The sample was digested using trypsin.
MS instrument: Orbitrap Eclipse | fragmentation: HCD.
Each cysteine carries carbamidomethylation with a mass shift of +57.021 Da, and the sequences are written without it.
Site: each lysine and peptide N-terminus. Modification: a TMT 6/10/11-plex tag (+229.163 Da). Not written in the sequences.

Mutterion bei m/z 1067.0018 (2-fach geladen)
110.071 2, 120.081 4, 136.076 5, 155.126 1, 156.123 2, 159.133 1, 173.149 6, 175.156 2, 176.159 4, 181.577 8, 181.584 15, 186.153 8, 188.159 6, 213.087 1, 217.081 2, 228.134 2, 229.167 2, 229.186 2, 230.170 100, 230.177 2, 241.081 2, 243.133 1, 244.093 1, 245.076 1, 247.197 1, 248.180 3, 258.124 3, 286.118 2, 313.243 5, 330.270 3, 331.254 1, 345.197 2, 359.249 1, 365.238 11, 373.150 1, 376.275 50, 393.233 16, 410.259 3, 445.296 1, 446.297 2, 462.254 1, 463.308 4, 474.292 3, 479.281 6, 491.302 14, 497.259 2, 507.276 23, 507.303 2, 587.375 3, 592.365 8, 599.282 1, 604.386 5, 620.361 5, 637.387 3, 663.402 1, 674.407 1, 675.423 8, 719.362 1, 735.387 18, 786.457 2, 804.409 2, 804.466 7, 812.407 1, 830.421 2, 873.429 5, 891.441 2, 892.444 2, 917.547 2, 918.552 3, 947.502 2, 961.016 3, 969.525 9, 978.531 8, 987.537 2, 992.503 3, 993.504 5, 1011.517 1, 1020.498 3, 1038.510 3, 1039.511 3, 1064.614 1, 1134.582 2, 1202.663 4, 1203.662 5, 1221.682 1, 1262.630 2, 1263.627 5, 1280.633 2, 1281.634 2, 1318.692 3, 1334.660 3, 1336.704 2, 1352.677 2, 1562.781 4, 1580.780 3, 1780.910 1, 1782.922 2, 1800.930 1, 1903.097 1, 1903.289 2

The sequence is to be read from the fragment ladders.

Taking the precursor at m/z 1067.0018 with its charge of 2+, we get a neutral mass of 2131.989 Da.

y-ion ladder, read starting at the C-terminus, from H2O plus a proton (19.018):
y1 376.275: +357.257 = K(+229.16)
y2 491.302: +115.027 = D
y3 604.386: +113.084 = L/I
y4 675.423: +71.037 = A
y5 804.466: +129.043 = E
y6 917.547: +113.081 = L/I
y7 1064.614: +147.067 = F
From: last y ion; to: whole peptide (MH+); difference: 1068.38 = an unresolved gap

b series, reading in from the N-terminus, initial value a proton (1.007):
b1 393.233: +392.226 = Y with the terminal +229.16
b2 507.276: +114.043 = N
b3 620.361: +113.085 = L/I
b4 735.387: +115.026 = D

Given the precursor mass, the b ion at 735.387 and the y ion at 1064.614 break bonds that are 334.00 apart: an unresolved gap

Sequence with mass gaps: YNLD[334.00 Da]FLEALDK. Each L may be isoleucine.

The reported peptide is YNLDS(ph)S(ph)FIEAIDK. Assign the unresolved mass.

334.00 = S(ph)S(ph) (calculated 333.997)
The whole peptide comes to 2131.989 Da, against 2131.989 measured.

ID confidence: 0.99
Ion assignments: 230.170 -> whole tag; 376.275 -> y1; 507.276 -> b2; 735.387 -> b4; 393.233 -> b1; 491.302 -> y2; 365.238 -> a1; 592.365 -> a3; 675.423 -> y4; 804.466 -> y5; 479.281 -> a2; 620.361 -> b3; 604.386 -> y3; 136.076 -> imm Y; 120.081 -> imm F; 786.457 -> y5-H2O; 804.409 -> b5-H3PO4; 917.547 -> y6; 1064.614 -> y7; 359.249 -> y1-NH3